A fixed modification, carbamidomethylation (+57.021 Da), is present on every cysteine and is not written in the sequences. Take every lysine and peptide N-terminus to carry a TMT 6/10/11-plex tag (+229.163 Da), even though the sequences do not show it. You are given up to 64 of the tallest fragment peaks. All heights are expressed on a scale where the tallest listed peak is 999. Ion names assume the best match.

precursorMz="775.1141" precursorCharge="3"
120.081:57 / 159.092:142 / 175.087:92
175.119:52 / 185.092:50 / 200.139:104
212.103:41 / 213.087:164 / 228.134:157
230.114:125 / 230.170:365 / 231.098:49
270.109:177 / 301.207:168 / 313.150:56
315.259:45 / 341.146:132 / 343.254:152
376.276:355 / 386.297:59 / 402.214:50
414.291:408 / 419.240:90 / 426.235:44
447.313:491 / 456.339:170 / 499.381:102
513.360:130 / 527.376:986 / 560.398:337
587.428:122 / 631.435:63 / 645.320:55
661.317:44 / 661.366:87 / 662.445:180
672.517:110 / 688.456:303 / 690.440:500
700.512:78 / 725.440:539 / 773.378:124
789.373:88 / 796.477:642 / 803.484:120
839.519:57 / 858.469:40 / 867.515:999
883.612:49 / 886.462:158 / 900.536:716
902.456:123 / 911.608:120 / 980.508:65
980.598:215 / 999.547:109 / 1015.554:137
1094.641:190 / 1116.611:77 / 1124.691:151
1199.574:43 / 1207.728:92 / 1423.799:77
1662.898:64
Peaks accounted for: 867.515 [b7]; 900.536 [y7]; 796.477 [b6]; 725.440 [b5]; 447.313 [y2]; 230.170 [tag ion]; 376.276 [y1]; 560.398 [y3]; 688.456 [y5]; 980.598 [b8]; 1094.641 [b9]; 270.109 [int. GPD]; 456.339 [b2]; 213.087 [int. PD]; 228.134 [int. IN]; 343.254 [b1]; 1015.554 [y8]; 341.146 [int. GPDA]; 513.360 [b3]; 803.484 [y6]; 200.139 [int. IN-CO]; 1207.728 [b10]; 1116.611 [y9]; 1423.799 [b12]; 631.435 [y4]; 839.519 [a7]; 185.092 [int. PD-CO]; 315.259 [a1]
Match: LLGPDAAINLTDPDGALAK 0.99
Modifications: only the fixed ones | Chemical formula: C98[13C]8H177N23[15N]2O32 | Mass error: +0.2 ppm | Intensity explained: 59% | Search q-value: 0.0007 | Organism: Homo sapiens | Precursor neutral mass: 2322.320 Da

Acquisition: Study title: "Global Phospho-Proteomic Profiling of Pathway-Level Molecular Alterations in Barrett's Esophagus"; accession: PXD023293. The sample originates from Homo sapiens. Digestion of the proteins employed trypsin. Instrument = Q Exactive HF-X. Peaks come from MaxQuant's processed lists, in which most multiply charged fragments are given as 1+.